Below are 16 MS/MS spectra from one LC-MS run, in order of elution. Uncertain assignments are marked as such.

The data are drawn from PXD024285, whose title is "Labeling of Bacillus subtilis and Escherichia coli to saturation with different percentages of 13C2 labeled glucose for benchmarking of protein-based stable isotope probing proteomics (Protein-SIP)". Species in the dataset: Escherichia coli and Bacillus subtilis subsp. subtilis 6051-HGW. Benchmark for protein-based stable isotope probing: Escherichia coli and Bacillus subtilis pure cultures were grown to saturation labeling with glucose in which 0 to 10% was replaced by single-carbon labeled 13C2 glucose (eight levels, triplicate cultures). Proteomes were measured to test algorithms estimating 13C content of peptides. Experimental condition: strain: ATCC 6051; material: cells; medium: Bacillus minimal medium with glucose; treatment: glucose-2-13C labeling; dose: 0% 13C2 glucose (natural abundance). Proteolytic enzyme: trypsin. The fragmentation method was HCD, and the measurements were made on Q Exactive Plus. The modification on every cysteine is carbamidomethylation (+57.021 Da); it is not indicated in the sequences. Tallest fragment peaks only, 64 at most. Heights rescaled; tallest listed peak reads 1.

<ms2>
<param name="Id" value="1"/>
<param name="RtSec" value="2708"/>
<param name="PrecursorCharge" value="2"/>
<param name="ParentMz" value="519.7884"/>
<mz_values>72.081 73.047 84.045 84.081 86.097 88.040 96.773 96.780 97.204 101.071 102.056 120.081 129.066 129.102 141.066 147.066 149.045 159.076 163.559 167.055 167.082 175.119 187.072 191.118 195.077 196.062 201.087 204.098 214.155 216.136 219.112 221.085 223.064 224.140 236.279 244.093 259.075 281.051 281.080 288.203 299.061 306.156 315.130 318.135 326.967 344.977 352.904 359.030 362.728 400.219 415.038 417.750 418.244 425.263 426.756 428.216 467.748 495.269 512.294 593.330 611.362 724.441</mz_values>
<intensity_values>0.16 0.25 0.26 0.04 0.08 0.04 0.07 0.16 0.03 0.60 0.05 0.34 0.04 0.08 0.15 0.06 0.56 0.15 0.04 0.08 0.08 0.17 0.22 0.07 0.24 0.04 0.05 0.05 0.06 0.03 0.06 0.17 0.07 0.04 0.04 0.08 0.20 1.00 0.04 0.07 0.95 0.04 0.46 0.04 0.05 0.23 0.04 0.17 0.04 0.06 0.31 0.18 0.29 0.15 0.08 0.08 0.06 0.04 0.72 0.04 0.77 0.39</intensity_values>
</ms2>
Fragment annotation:
175.119 y1+ +R
288.203 y2+ +L
425.263 y3+ +H
512.294 y4+ +S
611.362 y5+ +V
724.441 y6+ +L
362.728 y6++
426.756 y7++ +Q
187.072 b2+ +AD
315.130 b3+ +Q
428.216 b4+ +L
495.269 y4-NH3+
417.750 y7-H2O++
418.244 y7-NH3++
159.076 a2+
400.219 a4+
72.081 imm(V)
84.045 imm(Q-NH3)
86.097 imm(L/I)
88.040 imm(D)
101.071 imm(Q)
Peptide call: ADQLVSHLR
Assignment confidence: firm, 99%
Molecular formula: C44H75N15O14 | Share of listed intensity explained: 45% | Neutral mass: 1037.562 Da

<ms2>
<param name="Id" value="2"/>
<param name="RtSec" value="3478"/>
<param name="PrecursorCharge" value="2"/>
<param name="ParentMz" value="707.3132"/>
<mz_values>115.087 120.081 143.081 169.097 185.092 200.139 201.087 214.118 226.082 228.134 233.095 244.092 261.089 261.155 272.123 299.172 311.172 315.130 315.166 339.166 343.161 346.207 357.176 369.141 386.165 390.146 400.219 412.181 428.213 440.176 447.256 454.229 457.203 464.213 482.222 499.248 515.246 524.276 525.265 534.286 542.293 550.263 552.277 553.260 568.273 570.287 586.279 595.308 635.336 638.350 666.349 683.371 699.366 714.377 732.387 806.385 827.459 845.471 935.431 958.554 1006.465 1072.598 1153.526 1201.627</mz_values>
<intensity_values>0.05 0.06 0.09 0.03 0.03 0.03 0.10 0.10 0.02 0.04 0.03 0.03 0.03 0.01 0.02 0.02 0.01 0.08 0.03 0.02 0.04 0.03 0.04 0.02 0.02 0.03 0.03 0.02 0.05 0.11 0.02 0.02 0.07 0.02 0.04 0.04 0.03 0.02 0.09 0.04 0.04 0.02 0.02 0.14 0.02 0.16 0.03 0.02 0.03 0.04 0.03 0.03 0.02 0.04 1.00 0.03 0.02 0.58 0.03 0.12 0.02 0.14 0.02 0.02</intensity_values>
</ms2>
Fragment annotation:
261.155 y2+ +NK
806.385 y7+
935.431 y8+ +E
1006.465 y9+ +A
1153.526 y10+ +F
261.089 b2+ +EM
568.273 y10-H2O++
390.146 b3-H2O+
233.095 a2+
120.081 imm(F)
Peptide call: EMFAETDETVNK
Assignment confidence: good, 90%
Molecular formula: C59H92N14O24S | Share of listed intensity explained: 6% | Neutral mass: 1412.612 Da
Further peaks fit a co-eluting peptide: AAAENIIPTSTGAAK, 2+, precursor 707.88. Ions: b2+ 143.081, b3+ 214.118, b4+ 343.161, y4+ 346.207, y5+ 447.256, b5+ 457.203, y6+ 534.286, b6+ 570.287, y7+ 635.336, b7+ 683.371, y8+ 732.387, y9+ 845.471, y10+ 958.554, y11+ 1072.598

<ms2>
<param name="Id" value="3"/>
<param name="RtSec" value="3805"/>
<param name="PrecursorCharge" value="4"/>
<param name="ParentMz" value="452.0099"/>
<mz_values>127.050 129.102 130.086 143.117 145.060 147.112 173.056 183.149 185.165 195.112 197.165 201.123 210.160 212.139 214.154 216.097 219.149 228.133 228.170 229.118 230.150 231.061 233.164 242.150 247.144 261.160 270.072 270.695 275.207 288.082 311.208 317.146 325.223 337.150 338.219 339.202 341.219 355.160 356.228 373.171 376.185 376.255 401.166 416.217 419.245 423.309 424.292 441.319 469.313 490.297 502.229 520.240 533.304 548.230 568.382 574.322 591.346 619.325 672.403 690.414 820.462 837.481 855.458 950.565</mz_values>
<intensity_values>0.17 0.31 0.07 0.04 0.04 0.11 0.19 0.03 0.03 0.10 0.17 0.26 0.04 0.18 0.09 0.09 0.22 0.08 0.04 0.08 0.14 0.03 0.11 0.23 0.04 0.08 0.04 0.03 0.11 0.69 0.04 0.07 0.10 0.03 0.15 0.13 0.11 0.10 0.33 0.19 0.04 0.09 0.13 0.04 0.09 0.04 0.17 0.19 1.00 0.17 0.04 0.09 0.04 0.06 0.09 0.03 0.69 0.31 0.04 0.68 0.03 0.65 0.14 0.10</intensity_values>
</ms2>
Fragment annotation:
147.112 y1+ +K
275.207 y2+ +K
376.255 y3+ +T
490.297 y4+ +N
591.346 y5+ +T
690.414 y6+ +V
837.481 y7+ +F
419.245 y7++
950.565 y8+ +L
533.304 y9++ +D
619.325 y11++ +GD
228.170 b2+ +KV
356.228 b3+ +Q
469.313 b4+ +L
568.382 b5+ +V
855.458 b8+ +GDD
129.102 y1-H2O+
130.086 y1-NH3+
574.322 y5-NH3+
672.403 y6-H2O+
820.462 y7-NH3+
210.160 b2-H2O+
338.219 b3-H2O+
339.202 b3-NH3+
441.319 a4+
145.060 internal-GD-CO
173.056 internal-GD
201.123 internal-VT
212.139 internal-TK-H2O
214.154 internal-QL-CO
216.097 internal-TN
219.149 internal-FV-CO
228.133 internal-VQ
229.118 internal-DL
230.150 internal-TK
231.061 internal-DD
233.164 internal-LF-CO
242.150 internal-QL
247.144 internal-FV
261.160 internal-LF
288.082 internal-GDD
317.146 internal-TNT
341.219 internal-VQL
376.185 internal-DLF
401.166 internal-GDDL
Peptide call: KVQLVGDDLFVTNTKK
Assignment confidence: firm, 99%
Molecular formula: C81H137N21O25 | Share of listed intensity explained: 85% | Neutral mass: 1804.010 Da

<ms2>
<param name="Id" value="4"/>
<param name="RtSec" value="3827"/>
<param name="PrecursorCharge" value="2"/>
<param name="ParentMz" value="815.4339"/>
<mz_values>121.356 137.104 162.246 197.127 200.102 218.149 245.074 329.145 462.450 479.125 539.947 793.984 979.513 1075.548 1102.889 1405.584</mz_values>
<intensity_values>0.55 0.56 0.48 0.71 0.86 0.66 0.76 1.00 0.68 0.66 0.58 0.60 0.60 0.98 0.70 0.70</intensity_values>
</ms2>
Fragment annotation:
218.149 y2+ +AK
1075.548 y9+
200.102 b2+ +AQ
329.145 b3+ +E
Peptide call: AQELINNLKEQMAK
Assignment confidence: good, 90%
Molecular formula: C69H120N20O23S | Share of listed intensity explained: 32% | Neutral mass: 1628.853 Da

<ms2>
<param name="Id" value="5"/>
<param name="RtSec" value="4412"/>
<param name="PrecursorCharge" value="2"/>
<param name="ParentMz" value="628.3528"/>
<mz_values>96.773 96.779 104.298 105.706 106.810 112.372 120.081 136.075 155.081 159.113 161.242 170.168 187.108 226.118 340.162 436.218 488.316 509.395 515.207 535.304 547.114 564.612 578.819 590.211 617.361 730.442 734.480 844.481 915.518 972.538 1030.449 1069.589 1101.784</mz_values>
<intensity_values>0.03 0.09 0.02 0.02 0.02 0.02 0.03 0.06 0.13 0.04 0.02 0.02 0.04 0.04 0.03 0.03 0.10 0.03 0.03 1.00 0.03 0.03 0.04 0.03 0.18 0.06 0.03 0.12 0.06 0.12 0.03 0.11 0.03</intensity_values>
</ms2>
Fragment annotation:
488.316 y4+
617.361 y5+ +E
730.442 y6+ +L
844.481 y7+ +N
915.518 y8+ +A
972.538 y9+ +G
1069.589 y10+ +P
535.304 y10++
578.819 y11++ +S
187.108 b2+ +VS
159.113 a2+
155.081 internal-PG
226.118 internal-PGA
340.162 internal-PGAN
Peptide call: VSPGANLELLSR
Assignment confidence: firm, 99%
Molecular formula: C54H94N16O18 | Share of listed intensity explained: 77% | Neutral mass: 1254.691 Da

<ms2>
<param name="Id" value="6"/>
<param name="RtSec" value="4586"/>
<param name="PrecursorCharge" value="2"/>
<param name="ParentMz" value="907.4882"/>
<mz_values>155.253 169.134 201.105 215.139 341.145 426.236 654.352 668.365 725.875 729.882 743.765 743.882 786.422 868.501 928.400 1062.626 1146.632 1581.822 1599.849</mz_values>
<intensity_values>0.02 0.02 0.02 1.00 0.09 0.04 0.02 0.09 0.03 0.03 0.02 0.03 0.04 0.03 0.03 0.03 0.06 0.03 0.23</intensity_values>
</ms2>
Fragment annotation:
215.139 y2+ +PV
668.365 y7+
1146.632 b11+
743.882 b15++
1599.849 b16+ +L
1581.822 b16-H2O+
341.145 internal-PGEG
Peptide call: IPLKQYGTASSPGEGLPV
Assignment confidence: tentative, 60%
Neutral mass: 1812.962 Da

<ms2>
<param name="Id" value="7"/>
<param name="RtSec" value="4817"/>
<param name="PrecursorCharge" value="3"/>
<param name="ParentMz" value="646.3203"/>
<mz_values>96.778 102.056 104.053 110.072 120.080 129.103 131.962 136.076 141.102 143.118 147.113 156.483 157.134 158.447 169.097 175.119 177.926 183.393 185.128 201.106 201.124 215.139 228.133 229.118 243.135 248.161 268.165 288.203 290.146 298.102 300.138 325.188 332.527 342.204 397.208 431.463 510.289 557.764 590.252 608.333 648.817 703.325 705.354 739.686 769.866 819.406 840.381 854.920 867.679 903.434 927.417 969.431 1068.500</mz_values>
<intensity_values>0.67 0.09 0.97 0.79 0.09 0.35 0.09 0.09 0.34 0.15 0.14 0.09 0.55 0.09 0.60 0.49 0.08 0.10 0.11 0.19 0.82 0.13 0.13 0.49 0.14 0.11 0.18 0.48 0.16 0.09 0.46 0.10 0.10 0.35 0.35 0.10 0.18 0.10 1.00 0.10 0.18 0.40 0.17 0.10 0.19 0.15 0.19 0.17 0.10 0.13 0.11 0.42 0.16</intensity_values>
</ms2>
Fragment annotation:
175.119 y1+ +R
290.146 y2+ +D
590.252 y5+ +GNE
703.325 y6+ +L
840.381 y7+ +H
969.431 y8+ +E
1068.500 y9+ +V
648.817 y11++ +VE
705.354 y12++ +L
769.866 y13++ +E
819.406 y14++ +V
854.920 y15++ +A
903.434 y16++ +P
300.138 b3+ +MPA
201.106 a2+
141.102 internal-PA-CO
169.097 internal-PA
201.124 internal-VE-CO
215.139 internal-EL-CO
229.118 internal-VE
243.135 internal-EL
268.165 internal-PAV
397.208 internal-PAVE
510.289 internal-PAVEL
102.056 imm(E)
104.053 imm(M)
110.072 imm(H)
Peptide call: MPAVELVEVEHLGNEDR
Assignment confidence: firm, 99%
Molecular formula: C82H133N23O29S | Share of listed intensity explained: 68% | Neutral mass: 1935.939 Da

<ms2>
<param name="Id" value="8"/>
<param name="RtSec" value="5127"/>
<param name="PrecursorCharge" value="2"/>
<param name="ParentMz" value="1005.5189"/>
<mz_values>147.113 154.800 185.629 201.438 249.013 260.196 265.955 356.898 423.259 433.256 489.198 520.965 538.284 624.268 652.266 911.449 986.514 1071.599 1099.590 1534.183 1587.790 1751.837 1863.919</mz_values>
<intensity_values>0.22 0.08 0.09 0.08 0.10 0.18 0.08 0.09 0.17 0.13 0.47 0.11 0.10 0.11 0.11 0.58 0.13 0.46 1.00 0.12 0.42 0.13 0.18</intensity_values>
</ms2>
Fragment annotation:
147.113 y1+ +K
260.196 y2+ +L
423.259 y3+ +Y
538.284 y4+ +D
911.449 y7+ +PFE
433.256 b3+ +YIR
986.514 b8+
1099.590 b9+ +I
1587.790 b13+
1863.919 b15+ +YL
1071.599 a9+
489.198 internal-PFED
Peptide call: YIRPVNENIPFEDYLK
Assignment confidence: good, 90%
Molecular formula: C94H140N22O27 | Share of listed intensity explained: 79% | Neutral mass: 2009.023 Da

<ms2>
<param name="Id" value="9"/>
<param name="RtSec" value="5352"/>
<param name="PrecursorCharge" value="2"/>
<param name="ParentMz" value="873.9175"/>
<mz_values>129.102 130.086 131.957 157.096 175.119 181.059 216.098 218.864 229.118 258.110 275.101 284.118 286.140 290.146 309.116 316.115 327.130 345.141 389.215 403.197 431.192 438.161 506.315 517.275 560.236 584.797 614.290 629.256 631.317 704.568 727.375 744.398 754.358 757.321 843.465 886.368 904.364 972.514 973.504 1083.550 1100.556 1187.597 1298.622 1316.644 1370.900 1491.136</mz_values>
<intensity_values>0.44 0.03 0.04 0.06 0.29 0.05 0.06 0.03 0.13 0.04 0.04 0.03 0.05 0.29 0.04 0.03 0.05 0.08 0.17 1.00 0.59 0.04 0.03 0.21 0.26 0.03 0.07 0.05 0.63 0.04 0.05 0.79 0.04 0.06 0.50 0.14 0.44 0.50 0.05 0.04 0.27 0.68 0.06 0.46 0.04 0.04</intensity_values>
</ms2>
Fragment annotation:
175.119 y1+ +R
290.146 y2+ +D
389.215 y3+ +V
517.275 y4+ +Q
631.317 y5+ +N
744.398 y6+ +L
843.465 y7+ +V
972.514 y8+ +E
1100.556 y9+ +Q
1187.597 y10+ +S
1316.644 y11+ +E
275.101 b2+ +(-17.03)-QY
431.192 b4+ +GV
560.236 b5+ +E
904.364 b8+ +SQE
614.290 y5-NH3+
727.375 y6-NH3+
1083.550 y9-NH3+
1298.622 y11-H2O+
629.256 b6-H2O+
757.321 b7-H2O+
886.368 b8-H2O+
403.197 a4+
129.102 internal-GV-CO
157.096 internal-GV
216.098 internal-SQ
229.118 internal-VE
258.110 internal-QE
286.140 internal-GVE
327.130 internal-ESQ-H2O
345.141 internal-ESQ
Peptide call: (-17.03)-QYGVESQEVLNQVDR
Assignment confidence: firm, 99%
Molecular formula: C74H115N21O28 | Share of listed intensity explained: 94% | Neutral mass: 1745.820 Da

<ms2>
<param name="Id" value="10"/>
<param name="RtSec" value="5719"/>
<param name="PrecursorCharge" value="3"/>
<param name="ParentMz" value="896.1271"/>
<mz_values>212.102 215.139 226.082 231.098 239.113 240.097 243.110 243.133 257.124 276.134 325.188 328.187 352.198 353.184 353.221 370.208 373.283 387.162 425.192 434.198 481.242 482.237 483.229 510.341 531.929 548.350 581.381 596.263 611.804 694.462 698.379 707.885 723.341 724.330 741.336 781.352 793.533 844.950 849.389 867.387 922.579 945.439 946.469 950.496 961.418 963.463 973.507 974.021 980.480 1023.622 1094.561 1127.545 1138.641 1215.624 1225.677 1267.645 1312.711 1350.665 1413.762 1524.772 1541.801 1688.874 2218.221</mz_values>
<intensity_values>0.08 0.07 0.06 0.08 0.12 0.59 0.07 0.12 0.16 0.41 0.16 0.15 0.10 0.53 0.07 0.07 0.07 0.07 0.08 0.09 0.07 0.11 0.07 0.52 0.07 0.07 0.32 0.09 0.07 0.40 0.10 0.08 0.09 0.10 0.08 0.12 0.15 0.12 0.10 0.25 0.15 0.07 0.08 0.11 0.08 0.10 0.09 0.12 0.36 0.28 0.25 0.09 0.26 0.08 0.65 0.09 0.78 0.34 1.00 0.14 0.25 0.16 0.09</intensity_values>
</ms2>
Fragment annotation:
373.283 y3+ +LIK
510.341 y4+ +H
581.381 y5+ +A
694.462 y6+ +L
793.533 y7+ +V
922.579 y8+ +E
1023.622 y9+ +T
1138.641 y10+ +D
1225.677 y11+ +S
1312.711 y12+ +S
1413.762 y13+ +T
1541.801 y14+ +Q
1688.874 y15+ +F
844.950 y15++
973.507 y18++ +GSI
1094.561 y20++ +NQ
1215.624 y22++ +LE
257.124 b2+ +QQ
370.208 b3+ +L
698.379 y13-H2O++
1524.772 y14-NH3+
239.113 b2-H2O+
240.097 b2-NH3+
352.198 b3-H2O+
353.184 b3-NH3+
481.242 b4-H2O+
596.263 b5-NH3+
723.341 b6-H2O+
724.330 b6-NH3+
781.352 b7-NH3+
867.387 b8-H2O+
980.480 b9-H2O+
1127.545 b10-H2O+
215.139 internal-LE-CO
231.098 internal-TE
243.110 internal-NQ
243.133 internal-LE
276.134 internal-FQ
387.162 internal-NQGS
Peptide call: QQLENQGSIFQTSSDTEVLAHLIK
Assignment confidence: firm, 99%
Molecular formula: C116H188N32O41 | Share of listed intensity explained: 79% | Neutral mass: 2685.359 Da

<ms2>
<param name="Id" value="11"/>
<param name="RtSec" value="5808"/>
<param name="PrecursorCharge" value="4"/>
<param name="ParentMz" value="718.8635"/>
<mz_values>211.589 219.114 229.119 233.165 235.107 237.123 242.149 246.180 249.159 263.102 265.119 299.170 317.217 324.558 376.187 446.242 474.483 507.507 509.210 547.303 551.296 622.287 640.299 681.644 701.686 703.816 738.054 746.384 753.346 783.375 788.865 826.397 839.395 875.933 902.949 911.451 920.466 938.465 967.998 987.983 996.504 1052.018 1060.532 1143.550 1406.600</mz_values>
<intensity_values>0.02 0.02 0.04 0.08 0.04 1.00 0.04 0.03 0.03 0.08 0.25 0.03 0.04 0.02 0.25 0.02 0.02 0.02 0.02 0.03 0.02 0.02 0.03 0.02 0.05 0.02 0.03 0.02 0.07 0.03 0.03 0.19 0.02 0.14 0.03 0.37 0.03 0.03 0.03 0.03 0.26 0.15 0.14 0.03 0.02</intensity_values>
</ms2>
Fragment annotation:
246.180 y2+ +VK
317.217 y3+ +A
1143.550 y10+
826.397 y15++
875.933 y16++ +V
911.451 y17++ +A
967.998 y18++ +I
996.504 y19++ +G
1060.532 y20++ +Q
265.119 b2+ +TY
640.299 b5+ +LDF
938.465 b8+ +IQG
987.983 y19-NH3++
1052.018 y20-NH3++
622.287 b5-H2O+
237.123 a2+
229.119 internal-LD
235.107 internal-DF-CO
242.149 internal-IQ
263.102 internal-DF
299.170 internal-IQG
376.187 internal-LDF
446.242 internal-FIQG
Peptide call: TYLDFIQGIAVSNLGHCHEAVTEAVK
Assignment confidence: good, 90%
Molecular formula: C127H198N34O40S | Share of listed intensity explained: 84% | Neutral mass: 2871.425 Da

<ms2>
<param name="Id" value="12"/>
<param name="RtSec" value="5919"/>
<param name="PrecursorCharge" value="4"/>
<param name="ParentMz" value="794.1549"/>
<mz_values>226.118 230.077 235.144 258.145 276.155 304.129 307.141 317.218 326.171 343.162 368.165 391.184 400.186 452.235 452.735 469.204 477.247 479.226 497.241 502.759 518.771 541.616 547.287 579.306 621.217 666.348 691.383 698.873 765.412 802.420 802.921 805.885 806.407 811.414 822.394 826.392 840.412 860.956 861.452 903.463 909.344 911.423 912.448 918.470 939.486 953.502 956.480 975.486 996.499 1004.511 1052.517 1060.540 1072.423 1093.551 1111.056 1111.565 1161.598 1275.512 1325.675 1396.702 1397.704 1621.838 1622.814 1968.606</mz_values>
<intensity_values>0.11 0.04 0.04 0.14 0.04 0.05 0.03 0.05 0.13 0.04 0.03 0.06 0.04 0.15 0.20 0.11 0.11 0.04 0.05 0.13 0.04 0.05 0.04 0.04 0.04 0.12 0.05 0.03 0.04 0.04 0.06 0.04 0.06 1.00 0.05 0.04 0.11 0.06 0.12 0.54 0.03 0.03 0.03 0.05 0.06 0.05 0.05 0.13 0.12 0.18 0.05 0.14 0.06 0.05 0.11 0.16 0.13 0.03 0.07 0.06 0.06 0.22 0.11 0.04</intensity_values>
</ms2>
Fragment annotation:
276.155 y2+ +EK
391.184 y3+ +D
666.348 y5+ +FK
765.412 y6+ +V
1325.675 y11+
1396.702 y12+ +A
1621.838 y14+ +PQ
811.414 y14++
860.956 y15++ +V
918.470 y16++ +D
975.486 y17++ +N
1060.540 y19++ +GL
1111.056 y20++ +T
840.412 b9+
953.502 b10+ +I
1111.565 b12+ +TG
258.145 y2-H2O+
802.420 y14-H2O++
497.241 b6-H2O+
822.394 b9-H2O+
1093.551 b12-H2O+
226.118 internal-PQ
230.077 internal-ND
326.171 internal-PVE
343.162 internal-LND
400.186 internal-GLND
469.204 internal-PQAGD
802.921 y14-H2O++ 13C
861.452 y15++ 13C
1397.704 y12+ 13C
Peptide call: TAGPSTPVEITGLNDVPQAGDQFLVFKDEK
Assignment confidence: good, 90%
Molecular formula: C141H221N35O48 | Share of listed intensity explained: 56% | Neutral mass: 3172.590 Da
Further peaks fit a co-eluting peptide: VDYNCAQGYFGVTPDLTCLGK, 3+, precursor 793.36. Ions: y3+ 317.218, y4+ 477.247, y6+ 691.383, y7+ 806.407, y8+ 903.463, y9+ 1004.511, b11+ 1275.512

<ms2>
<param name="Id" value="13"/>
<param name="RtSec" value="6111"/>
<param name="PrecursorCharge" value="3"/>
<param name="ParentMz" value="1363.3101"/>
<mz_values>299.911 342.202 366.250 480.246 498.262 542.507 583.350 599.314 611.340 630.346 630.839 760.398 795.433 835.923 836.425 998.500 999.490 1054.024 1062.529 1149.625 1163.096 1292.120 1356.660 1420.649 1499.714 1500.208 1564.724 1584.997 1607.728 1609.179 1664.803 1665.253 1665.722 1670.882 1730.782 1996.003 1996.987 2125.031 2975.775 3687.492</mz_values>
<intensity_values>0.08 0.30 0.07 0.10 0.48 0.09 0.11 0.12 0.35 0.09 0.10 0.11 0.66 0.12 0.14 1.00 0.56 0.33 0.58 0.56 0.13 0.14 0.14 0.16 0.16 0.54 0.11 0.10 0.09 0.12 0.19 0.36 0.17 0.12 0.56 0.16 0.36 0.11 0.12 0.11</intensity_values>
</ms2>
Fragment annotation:
498.262 y4+
599.314 y5+ +T
795.433 y7+ +PV
1149.625 y10+ +PKE
835.923 y14++
1996.003 y17+ +PEV
998.500 y17++
1062.529 y18++ +Q
1420.649 y24++
1499.714 y26++ +SA
1607.728 y28++ +SE
342.202 b3+ +DLI
760.398 b7+
630.346 y11-H2O++
630.839 y11-NH3++
1054.024 y18-NH3++
611.340 b6-H2O+
836.425 y14++ 13C
1500.208 y26++ 13C
Peptide call: DLISSLMNSESAEEEETVQPEVTYEQPKEPVTPEPR
Assignment confidence: good, 90%
Molecular formula: C174H275N43O68S | Share of listed intensity explained: 61% | Neutral mass: 4086.908 Da

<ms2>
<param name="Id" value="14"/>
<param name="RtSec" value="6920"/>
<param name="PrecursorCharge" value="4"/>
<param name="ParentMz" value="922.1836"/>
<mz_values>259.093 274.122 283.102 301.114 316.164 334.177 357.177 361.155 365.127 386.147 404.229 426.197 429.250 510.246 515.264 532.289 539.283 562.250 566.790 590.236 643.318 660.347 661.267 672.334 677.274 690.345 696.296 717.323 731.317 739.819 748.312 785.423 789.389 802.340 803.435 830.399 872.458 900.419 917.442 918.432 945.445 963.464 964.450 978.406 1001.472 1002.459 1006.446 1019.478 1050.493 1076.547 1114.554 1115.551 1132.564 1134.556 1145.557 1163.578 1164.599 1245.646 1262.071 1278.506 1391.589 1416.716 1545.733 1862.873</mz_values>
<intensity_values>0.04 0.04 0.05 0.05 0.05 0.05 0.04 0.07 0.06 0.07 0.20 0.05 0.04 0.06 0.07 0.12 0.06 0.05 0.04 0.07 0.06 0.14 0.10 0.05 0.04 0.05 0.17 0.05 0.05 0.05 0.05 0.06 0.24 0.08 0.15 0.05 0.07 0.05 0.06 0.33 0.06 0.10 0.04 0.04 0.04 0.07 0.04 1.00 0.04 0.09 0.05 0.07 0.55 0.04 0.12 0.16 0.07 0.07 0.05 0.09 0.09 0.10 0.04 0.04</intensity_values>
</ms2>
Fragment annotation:
404.229 y3+ +WAK
532.289 y4+ +Q
660.347 y5+ +Q
789.389 y6+ +E
918.432 y7+ +E
1019.478 y8+ +T
510.246 y8++
1132.564 y9+ +L
566.790 y9++
1245.646 y10+ +L
1416.716 y12+ +GN
1862.873 y16+
1262.071 y22++
334.177 b3+ +FVS
690.345 b6+ +LDQ
803.435 b7+ +L
963.464 b8+ +C
1076.547 b9+ +L
1163.578 b10+ +S
515.264 y4-NH3+
643.318 y5-NH3+
900.419 y7-H2O+
1001.472 y8-H2O+
1002.459 y8-NH3+
1114.554 y9-H2O+
1115.551 y9-NH3+
316.164 b3-H2O+
429.250 b4-H2O+
672.334 b6-H2O+
785.423 b7-H2O+
945.445 b8-H2O+
1145.557 b10-H2O+
259.093 internal-EE
274.122 internal-LC
283.102 internal-EGN-H2O
301.114 internal-EGN
357.177 internal-LDQ
361.155 internal-CLS
365.127 internal-CGF
386.147 internal-PQC
590.236 internal-PQCGF
Peptide call: FVSLDQLCLSPQCGFASTEEGNLLTEEQQWAK
Assignment confidence: firm, 99%
Molecular formula: C160H245N41O55S2 | Share of listed intensity explained: 77% | Neutral mass: 3684.705 Da

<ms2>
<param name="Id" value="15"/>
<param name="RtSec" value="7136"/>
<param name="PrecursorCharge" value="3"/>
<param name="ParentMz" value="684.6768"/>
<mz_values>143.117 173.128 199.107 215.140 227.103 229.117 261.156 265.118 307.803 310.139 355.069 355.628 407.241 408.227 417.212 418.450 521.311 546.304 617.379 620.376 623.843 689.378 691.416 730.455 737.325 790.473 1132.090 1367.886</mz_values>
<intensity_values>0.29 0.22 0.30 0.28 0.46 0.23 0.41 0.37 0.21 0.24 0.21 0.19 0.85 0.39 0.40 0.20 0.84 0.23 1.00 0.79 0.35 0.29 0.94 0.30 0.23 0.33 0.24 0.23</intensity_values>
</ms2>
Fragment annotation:
261.156 y3+ +GGK
408.227 y4+ +F
521.311 y5+ +L
620.376 y6+ +V
691.416 y7+ +A
790.473 y8+ +V
623.843 y12++
265.118 a2+
199.107 internal-PE-CO
227.103 internal-PE
229.117 internal-ID
Peptide call: EYGIDLDPETEVAVLFGGK
Assignment confidence: good, 90%
Molecular formula: C93H142N20O32 | Share of listed intensity explained: 49% | Neutral mass: 2051.009 Da

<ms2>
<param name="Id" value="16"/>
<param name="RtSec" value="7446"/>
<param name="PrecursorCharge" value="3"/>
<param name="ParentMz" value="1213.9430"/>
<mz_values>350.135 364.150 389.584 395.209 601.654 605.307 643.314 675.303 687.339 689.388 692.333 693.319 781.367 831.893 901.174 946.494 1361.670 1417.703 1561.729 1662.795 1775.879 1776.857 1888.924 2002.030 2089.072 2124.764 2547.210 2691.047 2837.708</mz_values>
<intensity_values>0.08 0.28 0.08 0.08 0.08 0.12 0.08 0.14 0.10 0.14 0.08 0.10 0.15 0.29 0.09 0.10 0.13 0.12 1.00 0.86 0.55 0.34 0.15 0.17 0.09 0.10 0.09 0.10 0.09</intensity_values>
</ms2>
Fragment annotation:
605.307 y5+
1561.729 y13+
781.367 y13++
1662.795 y14+ +T
831.893 y14++
1775.879 y15+ +I
1888.924 y16+ +L
2002.030 y17+ +L
1417.703 y24++
364.150 b3+ +YAE
693.319 b6+ +LDT
675.303 b6-H2O+
350.135 internal-SDF
Peptide call: YAELDTLLEQSDFILLITPLTDETYHMIGER
Assignment confidence: good, 90%
Molecular formula: C164H255N37O54S | Share of listed intensity explained: 69% | Neutral mass: 3638.807 Da